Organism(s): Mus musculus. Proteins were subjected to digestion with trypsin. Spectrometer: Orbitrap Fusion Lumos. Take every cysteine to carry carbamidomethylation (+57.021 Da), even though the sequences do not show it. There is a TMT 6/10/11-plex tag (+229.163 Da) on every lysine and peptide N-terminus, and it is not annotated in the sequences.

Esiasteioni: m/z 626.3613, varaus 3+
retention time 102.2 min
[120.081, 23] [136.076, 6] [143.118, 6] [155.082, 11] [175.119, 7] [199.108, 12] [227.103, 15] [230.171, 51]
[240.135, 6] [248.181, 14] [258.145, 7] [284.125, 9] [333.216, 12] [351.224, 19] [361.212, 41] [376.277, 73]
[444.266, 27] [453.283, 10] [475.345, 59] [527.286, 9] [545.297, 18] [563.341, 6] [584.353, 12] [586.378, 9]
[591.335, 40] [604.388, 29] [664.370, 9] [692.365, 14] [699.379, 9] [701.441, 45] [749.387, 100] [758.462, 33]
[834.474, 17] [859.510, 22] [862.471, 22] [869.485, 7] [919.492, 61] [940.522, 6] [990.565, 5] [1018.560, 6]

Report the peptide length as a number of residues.
14 residues long.

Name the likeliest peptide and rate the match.
MPSFGIGVTGPEVK - confident

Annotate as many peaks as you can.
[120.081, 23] [Imm-F] [136.076, 6] [unassigned] [143.118, 6] [unassigned] [155.082, 11] [int(GP)] [175.119, 7] [unassigned] [199.108, 12] [int(PE-28)] [227.103, 15] [int(PE)] [230.171, 51] [tag ion]
[240.135, 6] [int(GVT-18)] [248.181, 14] [unassigned] [258.145, 7] [int(GVT)] [284.125, 9] [int(GPE)] [333.216, 12] [a1] [351.224, 19] [y4^2+] [361.212, 41] [b1] [376.277, 73] [y1]
[444.266, 27] [unassigned] [453.283, 10] [unassigned] [475.345, 59] [y2] [527.286, 9] [b3-18] [545.297, 18] [b3] [563.341, 6] [unassigned] [584.353, 12] [y10-18^2+] [586.378, 9] [y3-18]
[591.335, 40] [unassigned] [604.388, 29] [y3] [664.370, 9] [a4] [692.365, 14] [b4] [699.379, 9] [unassigned] [701.441, 45] [y4] [749.387, 100] [b5] [758.462, 33] [y5]
[834.474, 17] [a6] [859.510, 22] [y6] [862.471, 22] [b6] [869.485, 7] [unassigned] [919.492, 61] [b7] [940.522, 6] [unassigned] [990.565, 5] [a8] [1018.560, 6] [b8]

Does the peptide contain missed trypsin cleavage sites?
Missed cleavages: none.

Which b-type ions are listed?
b1, b3, b4, b5, b6, b7 and b8.

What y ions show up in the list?
y1, y2, y3, y4, y5 and y6.